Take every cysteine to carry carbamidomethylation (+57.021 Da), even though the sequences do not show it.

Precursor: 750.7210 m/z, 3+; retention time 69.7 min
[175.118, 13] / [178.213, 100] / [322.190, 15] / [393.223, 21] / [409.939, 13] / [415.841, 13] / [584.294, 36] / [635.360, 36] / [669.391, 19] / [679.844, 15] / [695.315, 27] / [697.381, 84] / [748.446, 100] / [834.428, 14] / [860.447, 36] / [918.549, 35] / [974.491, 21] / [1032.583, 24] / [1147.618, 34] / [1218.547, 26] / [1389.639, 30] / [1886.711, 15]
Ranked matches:
#1 RGPCIIYNEDNGIIK(+114.04)AFR, secure, 99%
Modified residues: a diglycine remnant of ubiquitin on K15
Monoisotopic mass: 2249.1375 Da
Precursor error: +1.6 ppm
Intensity explained: 74%
Bond coverage: 13 of 17
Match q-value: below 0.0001
Species: Homo sapiens
Stretches of unproven order: R1-I5
Fragment matches: y1 = 175.12 | y2 = 322.19 | y3 = 393.22 | b5 = 584.29 | y4 = 635.36 | b12++ = 695.32 | b6 = 697.38 | y5 = 748.45 | b7 = 860.45 | y7 = 918.55 | b8 = 974.49 | y8 = 1032.58 | y9 = 1147.62 | b10 = 1218.55 | b12 = 1389.64

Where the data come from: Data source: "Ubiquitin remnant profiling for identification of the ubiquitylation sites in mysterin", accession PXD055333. The biological source of the sample is Homo sapiens. Experimental condition: strain: HEK293T; material: cells; genotype: mysterin RZ finger mutant (H4509A) overexpression; extract: K-ε-GG ubiquitin remnant peptide enrichment. Proteins were proteolysed with trypsin. The instrument in this experiment was Orbitrap Fusion Lumos; ions were fragmented by HCD.